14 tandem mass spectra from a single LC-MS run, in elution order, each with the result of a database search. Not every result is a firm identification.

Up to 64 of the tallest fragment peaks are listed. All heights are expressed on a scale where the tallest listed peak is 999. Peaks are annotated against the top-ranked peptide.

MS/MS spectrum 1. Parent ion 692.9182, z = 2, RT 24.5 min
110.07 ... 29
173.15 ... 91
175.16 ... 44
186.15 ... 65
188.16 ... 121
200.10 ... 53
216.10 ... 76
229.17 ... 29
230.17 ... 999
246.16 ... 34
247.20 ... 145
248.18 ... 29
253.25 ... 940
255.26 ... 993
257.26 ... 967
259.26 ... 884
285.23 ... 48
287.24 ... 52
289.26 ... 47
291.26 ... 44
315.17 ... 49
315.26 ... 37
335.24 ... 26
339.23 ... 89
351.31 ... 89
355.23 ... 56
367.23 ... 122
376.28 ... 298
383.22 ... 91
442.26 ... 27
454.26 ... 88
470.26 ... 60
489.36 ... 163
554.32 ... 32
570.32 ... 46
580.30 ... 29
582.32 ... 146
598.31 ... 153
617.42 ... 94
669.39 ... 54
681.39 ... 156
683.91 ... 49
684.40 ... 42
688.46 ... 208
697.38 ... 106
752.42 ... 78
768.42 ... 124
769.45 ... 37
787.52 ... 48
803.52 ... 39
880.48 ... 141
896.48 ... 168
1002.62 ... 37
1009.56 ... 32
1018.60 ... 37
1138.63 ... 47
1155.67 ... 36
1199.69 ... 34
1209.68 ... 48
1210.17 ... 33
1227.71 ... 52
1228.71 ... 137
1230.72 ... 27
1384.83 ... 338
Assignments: imm(H) (110.07), intact tag (230.17), a1 (355.23), y1 (376.28), b1 (383.22), a2 (442.26), b2 (470.26), y2 (489.36), a3 (570.32), b3-H2O (580.30), b3 (598.31), y3 (617.42), a4 (669.39), precursor-H2O 2+ (683.91), precursor-NH3 2+ (684.40), y4 (688.46), b4 (697.38), b5 (768.42), y5 (787.52), b6 (896.48), y7 (1002.62), b7 (1009.56), precursor (1384.83)
Proposed sequence: (+229.16)-H(+15.99)SQVAQIK(+229.16)
P(correct): 70%
Not ruled out: something unlisted (30%)

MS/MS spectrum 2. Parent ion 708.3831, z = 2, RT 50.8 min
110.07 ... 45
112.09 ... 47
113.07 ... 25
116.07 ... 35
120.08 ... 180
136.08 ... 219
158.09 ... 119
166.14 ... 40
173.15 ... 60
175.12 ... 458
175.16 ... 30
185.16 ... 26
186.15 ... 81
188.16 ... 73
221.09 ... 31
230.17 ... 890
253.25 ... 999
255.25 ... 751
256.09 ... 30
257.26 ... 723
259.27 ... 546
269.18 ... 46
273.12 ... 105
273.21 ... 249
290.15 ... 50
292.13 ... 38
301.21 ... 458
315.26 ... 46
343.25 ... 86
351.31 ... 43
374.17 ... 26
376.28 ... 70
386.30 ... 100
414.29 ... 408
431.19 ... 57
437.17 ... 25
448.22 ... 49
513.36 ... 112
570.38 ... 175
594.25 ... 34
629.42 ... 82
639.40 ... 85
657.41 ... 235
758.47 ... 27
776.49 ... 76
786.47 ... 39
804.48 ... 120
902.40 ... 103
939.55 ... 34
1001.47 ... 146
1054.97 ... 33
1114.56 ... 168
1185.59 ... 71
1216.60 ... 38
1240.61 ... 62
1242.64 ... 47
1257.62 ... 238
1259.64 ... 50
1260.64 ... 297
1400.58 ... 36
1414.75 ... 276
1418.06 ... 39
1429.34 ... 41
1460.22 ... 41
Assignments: imm(R-NH3) (112.09), imm(F) (120.08), imm(Y) (136.08), y1-NH3 (158.09), y1 (175.12), intact tag (230.17), y2-NH3 (273.12), a1 (273.21), y2 (290.15), int GSF (292.13), b1 (301.21), y3-NH3 (374.17), a2 (386.30), b2 (414.29), y4-NH3 (431.19), int YGTD (437.17), y4 (448.22), b3 (513.36), b4 (570.38), y5-NH3 (594.25), a5 (629.42), b5-H2O (639.40), b5 (657.41), a6 (776.49), b6-H2O (786.47), b6 (804.48), y8 (902.40), y9 (1001.47), y10 (1114.56), precursor (1414.75)
Proposed sequence: (+229.16)-ALVGSFYGTDR as its M+1 isotope
P(correct): 99%
PTMs: a TMT 6/10/11-plex tag on the N-terminus; Bond coverage: 9 of 10

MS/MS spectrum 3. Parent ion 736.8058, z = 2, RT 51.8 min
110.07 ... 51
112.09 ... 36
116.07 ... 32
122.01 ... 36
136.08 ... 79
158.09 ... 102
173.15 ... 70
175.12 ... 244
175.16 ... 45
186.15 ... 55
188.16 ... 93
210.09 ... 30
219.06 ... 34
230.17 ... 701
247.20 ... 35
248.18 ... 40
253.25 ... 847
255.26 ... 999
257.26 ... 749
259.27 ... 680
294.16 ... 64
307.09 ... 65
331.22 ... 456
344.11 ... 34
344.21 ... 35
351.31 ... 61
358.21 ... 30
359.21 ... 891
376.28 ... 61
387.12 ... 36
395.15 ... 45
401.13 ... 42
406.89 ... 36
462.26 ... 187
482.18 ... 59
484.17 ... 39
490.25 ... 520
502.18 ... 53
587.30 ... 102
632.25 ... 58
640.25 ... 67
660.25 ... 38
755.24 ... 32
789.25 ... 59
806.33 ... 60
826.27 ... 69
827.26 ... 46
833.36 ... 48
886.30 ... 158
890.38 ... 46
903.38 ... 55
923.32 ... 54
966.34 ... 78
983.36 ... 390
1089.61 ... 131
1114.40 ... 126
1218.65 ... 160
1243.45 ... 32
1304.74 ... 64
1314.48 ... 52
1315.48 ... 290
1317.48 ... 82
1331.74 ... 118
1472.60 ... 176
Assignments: imm(R-NH3) (112.09), y1-NH3 (158.09), y1 (175.12), intact tag (230.17), y2-NH3 (307.09), a1 (331.22), int PPC[+45.9877] (344.11), b1 (359.21), y3 (395.15), int PPC[+45.9877]G (401.13), a2 (462.26), y4 (482.18), b2 (490.25), int PPC[+45.9877]GT (502.18), b3 (587.30), y6 (640.25), y7 (789.25), b5 (833.36), y8 (886.30), b6 (890.38), y9-NH3 (966.34), y9 (983.36), y10 (1114.40), precursor (1472.60)
Proposed sequence: [+229.1629]-EMPPC[+45.9877]GTSAC[+45.9877]R
P(correct): 90%

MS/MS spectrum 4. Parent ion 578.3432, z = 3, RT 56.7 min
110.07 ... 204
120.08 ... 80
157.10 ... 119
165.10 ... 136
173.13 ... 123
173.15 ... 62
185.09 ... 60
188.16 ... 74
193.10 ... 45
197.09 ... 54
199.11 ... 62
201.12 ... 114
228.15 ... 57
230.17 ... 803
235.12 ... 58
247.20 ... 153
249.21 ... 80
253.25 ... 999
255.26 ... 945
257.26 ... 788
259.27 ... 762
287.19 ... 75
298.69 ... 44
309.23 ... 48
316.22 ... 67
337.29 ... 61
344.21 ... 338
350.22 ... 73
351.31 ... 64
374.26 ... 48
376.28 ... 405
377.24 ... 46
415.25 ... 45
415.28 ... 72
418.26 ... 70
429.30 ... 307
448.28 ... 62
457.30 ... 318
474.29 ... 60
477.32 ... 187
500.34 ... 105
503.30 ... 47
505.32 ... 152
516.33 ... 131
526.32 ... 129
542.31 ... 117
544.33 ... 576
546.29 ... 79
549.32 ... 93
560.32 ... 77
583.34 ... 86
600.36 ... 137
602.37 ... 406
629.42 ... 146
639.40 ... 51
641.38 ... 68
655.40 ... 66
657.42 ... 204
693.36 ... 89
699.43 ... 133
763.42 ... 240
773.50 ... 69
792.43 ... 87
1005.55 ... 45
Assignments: imm(F) (120.08), intact tag (230.17), y3-H2O 2+ (298.69), y1 (376.28), b1 (377.24), b2 (448.28), y2 (477.32), b3 (549.32), y8-H2O 2+ (583.34), b5 (763.42), b7 (1005.55)
Proposed sequence: (+229.16)-FATVDLELHTK(+229.16) as its M+1 isotope
P(correct): 85%
Not ruled out: something unlisted (15%)
PTMs: a TMT 6/10/11-plex tag on the N-terminus and a TMT 6/10/11-plex tag on K11; Bond coverage: 7 of 10; Protein's organism: Pisum sativum

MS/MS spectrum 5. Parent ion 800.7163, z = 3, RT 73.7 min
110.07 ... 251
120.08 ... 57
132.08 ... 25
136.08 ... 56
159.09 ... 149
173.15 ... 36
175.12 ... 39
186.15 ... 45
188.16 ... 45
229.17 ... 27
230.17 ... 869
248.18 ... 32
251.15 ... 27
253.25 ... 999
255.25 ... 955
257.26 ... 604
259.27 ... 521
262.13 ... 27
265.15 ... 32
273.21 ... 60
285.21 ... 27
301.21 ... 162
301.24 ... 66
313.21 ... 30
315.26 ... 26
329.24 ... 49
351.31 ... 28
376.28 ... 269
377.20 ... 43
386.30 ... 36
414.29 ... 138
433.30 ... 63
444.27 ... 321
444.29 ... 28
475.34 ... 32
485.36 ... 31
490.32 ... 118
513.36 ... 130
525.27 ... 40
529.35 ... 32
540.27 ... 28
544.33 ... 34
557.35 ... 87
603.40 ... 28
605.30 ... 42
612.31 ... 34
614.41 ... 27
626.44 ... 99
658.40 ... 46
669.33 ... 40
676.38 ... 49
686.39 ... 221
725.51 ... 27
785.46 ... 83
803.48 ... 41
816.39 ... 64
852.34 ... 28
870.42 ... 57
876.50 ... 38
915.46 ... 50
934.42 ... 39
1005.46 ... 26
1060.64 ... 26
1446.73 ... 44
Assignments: imm(W) (159.09), intact tag (230.17), y1 (376.28), b1 (377.20), y2 (490.32), y3 (603.40), b3 (605.30), y5 (803.48), b6-CH4SO (870.42), b6 (934.42), b7 (1005.46)
Proposed sequence: [+229.1629]-M[+15.9949]PMVDDAQGWC[+45.9877]AEAINK[+229.1629] as its M+1 isotope
P(correct): 80%
Not ruled out: something unlisted (20%)

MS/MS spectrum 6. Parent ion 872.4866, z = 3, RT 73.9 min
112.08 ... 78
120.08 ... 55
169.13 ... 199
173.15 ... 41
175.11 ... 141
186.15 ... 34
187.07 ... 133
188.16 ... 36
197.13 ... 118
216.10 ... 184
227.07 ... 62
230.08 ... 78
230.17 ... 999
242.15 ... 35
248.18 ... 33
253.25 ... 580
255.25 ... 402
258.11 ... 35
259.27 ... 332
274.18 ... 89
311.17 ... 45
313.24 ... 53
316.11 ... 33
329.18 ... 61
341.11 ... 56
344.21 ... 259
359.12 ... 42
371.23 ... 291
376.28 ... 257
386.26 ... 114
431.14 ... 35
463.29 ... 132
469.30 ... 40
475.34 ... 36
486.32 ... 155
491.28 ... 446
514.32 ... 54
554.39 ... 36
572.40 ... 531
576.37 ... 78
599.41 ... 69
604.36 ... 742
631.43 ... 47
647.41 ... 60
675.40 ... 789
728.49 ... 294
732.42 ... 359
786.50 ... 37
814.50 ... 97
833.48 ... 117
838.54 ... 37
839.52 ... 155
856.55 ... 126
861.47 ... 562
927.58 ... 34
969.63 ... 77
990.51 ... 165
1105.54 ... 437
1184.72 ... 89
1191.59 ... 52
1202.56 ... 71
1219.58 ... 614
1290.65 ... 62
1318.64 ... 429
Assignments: nothing assigned
Proposed sequence: unassigned

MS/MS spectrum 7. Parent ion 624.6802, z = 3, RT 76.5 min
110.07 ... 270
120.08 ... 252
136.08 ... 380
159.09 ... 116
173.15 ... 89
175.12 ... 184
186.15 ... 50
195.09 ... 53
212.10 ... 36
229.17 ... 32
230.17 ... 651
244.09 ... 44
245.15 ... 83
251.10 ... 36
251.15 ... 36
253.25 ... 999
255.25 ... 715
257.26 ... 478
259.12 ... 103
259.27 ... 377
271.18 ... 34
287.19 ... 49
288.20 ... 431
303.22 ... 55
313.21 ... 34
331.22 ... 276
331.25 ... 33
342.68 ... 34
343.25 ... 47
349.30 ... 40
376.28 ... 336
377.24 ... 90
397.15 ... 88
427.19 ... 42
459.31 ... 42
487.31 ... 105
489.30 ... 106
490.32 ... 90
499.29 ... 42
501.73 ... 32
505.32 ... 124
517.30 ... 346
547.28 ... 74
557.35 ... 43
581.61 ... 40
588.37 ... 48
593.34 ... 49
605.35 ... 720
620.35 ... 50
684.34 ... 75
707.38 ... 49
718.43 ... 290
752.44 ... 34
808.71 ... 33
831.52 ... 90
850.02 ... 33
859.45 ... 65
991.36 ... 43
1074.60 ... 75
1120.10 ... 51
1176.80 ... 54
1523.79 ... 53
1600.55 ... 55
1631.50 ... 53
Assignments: imm(H) (110.07), imm(F) (120.08), y1 (175.12), intact tag (230.17), y2-NH3 (271.18), y2 (288.20), y6 2+ (342.68), b1 (377.24), int HGSD (397.15), b2 (490.32), y5 (547.28), b3 (605.35), y6 (684.34), b4 (718.43), b5 (831.52), b7 (1074.60)
Proposed sequence: (+229.16)-FLDILQDLHGSDIR as its M+1 isotope
P(correct): 99%
PTMs: a TMT 6/10/11-plex tag on the N-terminus; Bond coverage: 10 of 13; Protein's organism: Pisum sativum

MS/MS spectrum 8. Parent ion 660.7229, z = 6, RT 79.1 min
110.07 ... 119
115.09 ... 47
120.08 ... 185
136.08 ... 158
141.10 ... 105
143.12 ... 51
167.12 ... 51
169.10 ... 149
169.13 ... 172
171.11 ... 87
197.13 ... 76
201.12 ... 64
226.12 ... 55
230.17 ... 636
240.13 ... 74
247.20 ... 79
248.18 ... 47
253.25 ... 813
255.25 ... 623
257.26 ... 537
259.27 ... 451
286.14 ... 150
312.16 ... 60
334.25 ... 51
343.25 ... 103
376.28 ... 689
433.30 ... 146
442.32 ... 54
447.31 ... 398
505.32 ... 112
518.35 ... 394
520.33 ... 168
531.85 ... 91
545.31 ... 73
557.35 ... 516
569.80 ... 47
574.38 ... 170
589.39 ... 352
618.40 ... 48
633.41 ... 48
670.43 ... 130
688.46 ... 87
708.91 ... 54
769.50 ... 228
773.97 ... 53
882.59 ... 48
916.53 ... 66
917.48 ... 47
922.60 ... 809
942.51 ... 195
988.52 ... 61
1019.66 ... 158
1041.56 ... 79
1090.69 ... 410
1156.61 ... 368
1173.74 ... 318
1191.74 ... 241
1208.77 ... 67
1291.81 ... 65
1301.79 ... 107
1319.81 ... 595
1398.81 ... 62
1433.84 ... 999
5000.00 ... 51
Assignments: int PA-CO (141.10), int IG-CO (143.12), int PA (169.10), int PV-CO (169.13), int IG (171.11), int PV (197.13), intact tag (230.17), int PAA (240.13), int IGD (286.14), y1 (376.28), y2 (447.31), y3 (518.35), y4 (589.39), y5 (688.46), b11-NH3 2+ (708.91), b12 2+ (773.97), b15 2+ (916.53), b6 (922.60), b7 (1019.66), b8 (1090.69), b9-H2O (1173.74), b9 (1191.74), a10 (1291.81), b10-H2O (1301.79), b10 (1319.81), b11 (1433.84)
Proposed sequence: (+229.16)-RIPVINPATQNIIGDIPAATK(+229.16)EDVDVAVAAAK(+229.16) as its M+1 isotope
P(correct): 90%
PTMs: a TMT 6/10/11-plex tag on the N-terminus, a TMT 6/10/11-plex tag on K21 and a TMT 6/10/11-plex tag on K32; Bond coverage: 13 of 31; Protein's organism: Pisum sativum

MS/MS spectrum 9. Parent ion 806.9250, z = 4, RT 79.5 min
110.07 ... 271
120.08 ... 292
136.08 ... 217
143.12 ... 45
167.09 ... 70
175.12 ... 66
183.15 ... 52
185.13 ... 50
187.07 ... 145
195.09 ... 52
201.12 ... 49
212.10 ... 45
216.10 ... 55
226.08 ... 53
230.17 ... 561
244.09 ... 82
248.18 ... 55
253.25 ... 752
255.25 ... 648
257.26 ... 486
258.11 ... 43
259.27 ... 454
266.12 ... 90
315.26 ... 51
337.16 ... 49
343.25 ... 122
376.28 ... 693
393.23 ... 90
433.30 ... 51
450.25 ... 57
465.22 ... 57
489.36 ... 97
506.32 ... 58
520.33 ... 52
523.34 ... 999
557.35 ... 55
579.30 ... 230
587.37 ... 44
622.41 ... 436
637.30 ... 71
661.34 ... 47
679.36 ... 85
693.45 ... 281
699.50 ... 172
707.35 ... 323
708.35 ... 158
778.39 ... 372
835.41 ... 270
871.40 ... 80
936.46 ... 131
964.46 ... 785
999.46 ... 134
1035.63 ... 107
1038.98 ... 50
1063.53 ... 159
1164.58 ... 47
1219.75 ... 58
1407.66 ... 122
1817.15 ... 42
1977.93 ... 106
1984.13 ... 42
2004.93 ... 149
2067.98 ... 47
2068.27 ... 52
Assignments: imm(H) (110.07), imm(F) (120.08), imm(Y) (136.08), int GH-CO (167.09), int AI (185.13), int GE (187.07), int GH (195.09), int VT (201.12), int TN (216.10), int NE-H2O (226.08), intact tag (230.17), int NE (244.09), int EQ (258.11), int AGH (266.12), int AAGH (337.16), y1 (376.28), b1 (393.23), b2 (450.25), y2-NH3 (506.32), y2 (523.34), b3 (579.30), y3 (622.41), a4 (679.36), y4 (693.45), b4 (707.35), b5 (778.39), b6 (835.41), a7 (936.46), b7 (964.46), y8 (1035.63), b8 (1063.53), b9 (1164.58), y10 (1219.75), b11 (1407.66), b18 (2004.93)
Proposed sequence: (+229.16)-YGEQAGEVTNEGFGAAGHAIGTALAVFK(+229.16) as its M+1 isotope
P(correct): 90%
Not ruled out: (+229.16)-YGEQAGEVTN(+0.98)EGFGAAGHAIGTALAVFK(+229.16) (5%)
Deamidation and a 13C precursor both add about 1 Da.
PTMs: a TMT 6/10/11-plex tag on the N-terminus and a TMT 6/10/11-plex tag on K28; Bond coverage: 16 of 27; Protein's organism: Pisum sativum

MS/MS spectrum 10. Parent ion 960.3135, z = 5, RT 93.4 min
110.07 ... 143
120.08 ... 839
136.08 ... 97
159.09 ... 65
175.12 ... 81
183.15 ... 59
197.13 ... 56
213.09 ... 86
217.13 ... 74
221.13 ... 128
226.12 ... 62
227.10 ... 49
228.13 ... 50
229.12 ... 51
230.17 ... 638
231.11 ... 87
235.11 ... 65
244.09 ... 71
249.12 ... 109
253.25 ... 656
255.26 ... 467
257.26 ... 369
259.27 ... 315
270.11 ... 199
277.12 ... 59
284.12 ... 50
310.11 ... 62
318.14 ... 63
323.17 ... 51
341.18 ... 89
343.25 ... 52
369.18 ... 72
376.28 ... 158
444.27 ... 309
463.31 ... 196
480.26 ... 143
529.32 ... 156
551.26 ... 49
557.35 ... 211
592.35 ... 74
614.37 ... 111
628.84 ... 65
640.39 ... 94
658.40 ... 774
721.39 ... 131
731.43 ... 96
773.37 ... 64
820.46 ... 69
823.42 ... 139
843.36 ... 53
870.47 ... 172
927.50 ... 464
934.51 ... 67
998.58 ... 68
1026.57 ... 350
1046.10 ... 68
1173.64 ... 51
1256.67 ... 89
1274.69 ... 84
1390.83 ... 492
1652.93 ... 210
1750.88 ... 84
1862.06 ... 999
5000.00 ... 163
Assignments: imm(H) (110.07), imm(F) (120.08), imm(Y) (136.08), int PD (213.09), int FT-CO (221.13), int LN (228.13), int DL (229.12), intact tag (230.17), int FT-H2O (231.11), int AGD (244.09), int FT (249.12), int PDG (270.11), int GDH (310.11), int PDGV (369.18), y1 (376.28), b2 (444.27), y2 (463.31), b3 (557.35), y3 (592.35), b4-H2O (640.39), b4 (658.40), y4 (721.39), y5 (820.46), b6 (870.47), b7 (927.50), y6 (934.51), b8 (1026.57), b9 (1173.64), b10-H2O (1256.67), b10 (1274.69), y8 (1390.83), y10 (1652.93)
Proposed sequence: (+229.16)-VDLTPDGVFTFSATAGAGDHLYELNLPLFDK(+229.16)VNVEESK(+229.16) as its M+1 isotope
P(correct): 65%
Not ruled out: (+229.16)-VDLTPDGVFTFSATAGAGDHLYELN(+0.98)LPLFDK(+229.16)VNVEESK(+229.16) (25%)
Deamidation and a 13C precursor both add about 1 Da.
Protein's organism: Pisum sativum

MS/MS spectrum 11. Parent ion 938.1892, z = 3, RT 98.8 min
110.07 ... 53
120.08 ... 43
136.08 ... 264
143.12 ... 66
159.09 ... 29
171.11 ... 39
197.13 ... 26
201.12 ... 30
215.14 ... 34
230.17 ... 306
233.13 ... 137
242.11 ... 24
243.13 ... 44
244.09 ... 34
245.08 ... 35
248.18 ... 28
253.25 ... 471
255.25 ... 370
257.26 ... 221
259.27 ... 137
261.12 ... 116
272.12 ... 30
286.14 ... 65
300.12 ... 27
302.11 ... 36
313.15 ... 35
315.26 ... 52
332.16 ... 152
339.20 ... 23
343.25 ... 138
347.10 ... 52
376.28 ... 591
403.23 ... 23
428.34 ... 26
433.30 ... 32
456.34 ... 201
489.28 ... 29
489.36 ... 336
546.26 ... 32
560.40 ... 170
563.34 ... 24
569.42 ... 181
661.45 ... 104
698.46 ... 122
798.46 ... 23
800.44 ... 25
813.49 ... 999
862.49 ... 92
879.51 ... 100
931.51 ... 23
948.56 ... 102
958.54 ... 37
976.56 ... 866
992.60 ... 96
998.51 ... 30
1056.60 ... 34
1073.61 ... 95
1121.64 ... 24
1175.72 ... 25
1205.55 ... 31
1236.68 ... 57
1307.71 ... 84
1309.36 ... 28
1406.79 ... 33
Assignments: imm(Y) (136.08), int AV-CO (143.12), imm(W) (159.09), int AV (171.11), int IE-CO (215.14), intact tag (230.17), int YP-CO (233.13), int IE (243.13), int ED (245.08), int YP (261.12), int VDG (272.12), int AVD (286.14), a1 (315.26), int IW(+31.99) (332.16), b1 (343.25), y1 (376.28), a2 (428.34), b2 (456.34), y2 (489.36), int PYAVD (546.26), y3 (560.40), b3 (569.42), y4 (661.45), b4 (698.46), b5 (813.49), y5-NH3 (862.49), y5 (879.51), a6 (948.56), b6-H2O (958.54), b6 (976.56), y6 (992.60), b7 (1073.61), y7 (1121.64), b8 (1236.68), b9 (1307.71)
Proposed sequence: (+229.16)-LLIEDYPYAVDGLEIW(+31.99)TAIK(+229.16)
P(correct): 90%
PTMs: a TMT 6/10/11-plex tag on the N-terminus, dioxidation on W16 and a TMT 6/10/11-plex tag on K20; Bond coverage: 16 of 19

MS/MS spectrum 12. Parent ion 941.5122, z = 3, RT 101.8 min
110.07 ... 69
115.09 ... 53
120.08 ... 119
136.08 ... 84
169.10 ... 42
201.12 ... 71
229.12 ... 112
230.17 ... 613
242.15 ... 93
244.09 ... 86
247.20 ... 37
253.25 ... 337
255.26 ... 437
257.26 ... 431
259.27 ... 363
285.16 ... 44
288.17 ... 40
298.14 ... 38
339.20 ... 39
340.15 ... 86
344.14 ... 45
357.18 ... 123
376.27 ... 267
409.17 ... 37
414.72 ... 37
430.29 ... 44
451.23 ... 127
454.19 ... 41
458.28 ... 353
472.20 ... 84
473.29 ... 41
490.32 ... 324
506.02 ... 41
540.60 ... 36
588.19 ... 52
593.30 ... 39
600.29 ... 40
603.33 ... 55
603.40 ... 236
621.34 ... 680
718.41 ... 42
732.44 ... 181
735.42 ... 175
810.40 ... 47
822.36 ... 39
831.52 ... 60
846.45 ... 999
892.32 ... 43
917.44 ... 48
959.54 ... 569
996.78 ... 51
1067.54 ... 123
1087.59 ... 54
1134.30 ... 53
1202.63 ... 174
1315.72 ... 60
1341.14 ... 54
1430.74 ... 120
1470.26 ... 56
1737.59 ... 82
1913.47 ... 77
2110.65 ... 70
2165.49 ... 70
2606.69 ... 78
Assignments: imm(Y) (136.08), int DL-CO (201.12), int DL (229.12), intact tag (230.17), int QL (242.15), int QD (244.09), int PQL (339.20), int DLD (344.14), int LQD (357.18), y1 (376.27), b4-H2O 2+ (414.72), a1 (430.29), b1 (458.28), int QDLD (472.20), y2-NH3 (473.29), y2 (490.32), b7-NH3 2+ (593.30), b2-H2O (603.33), y3 (603.40), b2 (621.34), b3 (718.41), y4 (732.44), y5 (831.52), b4 (846.45), b5 (959.54), y7 (1067.54), b6 (1087.59), b7 (1202.63), b8 (1315.72), b9 (1430.74)
Proposed sequence: [+229.1629]-K[+100.0160]YPQLQDLDILVSC[+45.9877]VEINK[+229.1629]
P(correct): 40%
Not ruled out: something unlisted (60%)

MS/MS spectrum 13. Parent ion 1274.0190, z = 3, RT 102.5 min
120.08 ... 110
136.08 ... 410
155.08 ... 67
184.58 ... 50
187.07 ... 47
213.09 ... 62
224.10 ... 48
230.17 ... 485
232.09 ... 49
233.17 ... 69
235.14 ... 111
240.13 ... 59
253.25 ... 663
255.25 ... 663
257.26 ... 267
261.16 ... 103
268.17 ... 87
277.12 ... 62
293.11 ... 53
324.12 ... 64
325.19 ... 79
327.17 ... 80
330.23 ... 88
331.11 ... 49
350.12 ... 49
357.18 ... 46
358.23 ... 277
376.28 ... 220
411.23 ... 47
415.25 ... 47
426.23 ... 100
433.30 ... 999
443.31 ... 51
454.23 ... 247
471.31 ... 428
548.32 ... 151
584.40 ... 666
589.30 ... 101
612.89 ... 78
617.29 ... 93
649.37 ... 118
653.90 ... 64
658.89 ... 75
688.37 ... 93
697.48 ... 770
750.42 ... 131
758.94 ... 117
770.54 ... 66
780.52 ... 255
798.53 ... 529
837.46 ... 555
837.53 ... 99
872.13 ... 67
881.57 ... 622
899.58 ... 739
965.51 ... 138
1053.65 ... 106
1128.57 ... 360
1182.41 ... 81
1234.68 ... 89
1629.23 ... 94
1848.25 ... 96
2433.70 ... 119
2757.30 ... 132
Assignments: imm(F) (120.08), imm(Y) (136.08), int PG (155.08), int GE (187.07), intact tag (230.17), int SGS (232.09), int LF-CO (233.17), int LF (261.16), int PGL (268.17), int FE (277.12), int EY (293.11), y4 2+ (325.19), a1 (330.23), int TTPG (357.18), b1 (358.23), y1 (376.28), y2 (433.30), int PGLGE (454.23), b2 (471.31), y3 (548.32), b3 (584.40), int PGLGEY (617.29), y4 (649.37), b4 (697.48), y5 (750.42), a5 (770.54), b5-H2O (780.52), b5 (798.53), y6 (837.46), b6-H2O (881.57), b6 (899.58), y7 (965.51), b8 (1053.65), y8 (1128.57)
Proposed sequence: (+229.16)-QLLLTTPGLGEYVSGSILFEETLYQSTTDGK(+229.16) as its M+1 isotope
P(correct): 99%
PTMs: a TMT 6/10/11-plex tag on the N-terminus and a TMT 6/10/11-plex tag on K31; Bond coverage: 15 of 30; Protein's organism: Pisum sativum

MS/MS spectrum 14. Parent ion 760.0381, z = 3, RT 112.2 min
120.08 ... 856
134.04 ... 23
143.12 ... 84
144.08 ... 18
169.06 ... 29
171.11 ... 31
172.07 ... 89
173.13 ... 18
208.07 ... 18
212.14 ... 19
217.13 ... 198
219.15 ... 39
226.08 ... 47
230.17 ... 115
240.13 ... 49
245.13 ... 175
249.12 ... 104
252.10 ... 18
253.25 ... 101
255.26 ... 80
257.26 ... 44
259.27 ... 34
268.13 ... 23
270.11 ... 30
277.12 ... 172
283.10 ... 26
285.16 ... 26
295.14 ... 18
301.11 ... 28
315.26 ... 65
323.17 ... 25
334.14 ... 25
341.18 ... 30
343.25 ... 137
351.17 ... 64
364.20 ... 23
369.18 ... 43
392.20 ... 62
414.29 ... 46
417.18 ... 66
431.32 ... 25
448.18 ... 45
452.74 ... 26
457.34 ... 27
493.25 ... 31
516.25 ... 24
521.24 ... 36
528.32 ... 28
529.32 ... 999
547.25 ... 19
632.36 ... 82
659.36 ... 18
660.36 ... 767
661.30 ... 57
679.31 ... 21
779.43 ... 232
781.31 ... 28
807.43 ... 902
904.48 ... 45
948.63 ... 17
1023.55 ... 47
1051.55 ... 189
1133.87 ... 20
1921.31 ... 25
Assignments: imm(F) (120.08), y1 (134.04), int GI-CO (143.12), int NG-CO (144.08), int GI (171.11), int NG (172.07), int FP-CO (217.13), intact tag (230.17), int FP (245.13), int FE-CO (249.12), int FE (277.12), int ENG-H2O (283.10), int NGI (285.16), int FF (295.14), int ENG (301.11), a1 (315.26), int FEG (334.14), b1 (343.25), int FPF (392.20), b2 (414.29), int FENG (448.18), int PFFE (521.24), b3 (529.32), a4 (632.36), b4 (660.36), int PFFEGT (679.31), a5 (779.43), b5 (807.43), b6 (904.48), a7 (1023.55), b7 (1051.55)
Proposed sequence: (+229.16)-IADMFPFFEGTVFENGID
P(correct): 90%
PTMs: a TMT 6/10/11-plex tag on the N-terminus; Bond coverage: 8 of 17; Specificity: one end was not made by the enzyme

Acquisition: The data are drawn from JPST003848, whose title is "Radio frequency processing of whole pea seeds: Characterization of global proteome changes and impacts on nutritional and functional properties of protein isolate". Origin (species): Lathyrus oleraceus subsp. oleraceus. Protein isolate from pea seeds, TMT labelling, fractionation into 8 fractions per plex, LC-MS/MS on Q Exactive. The sample: material: seed protein isolate. The enzyme used for digestion was trypsin. Source instrument: Q Exactive.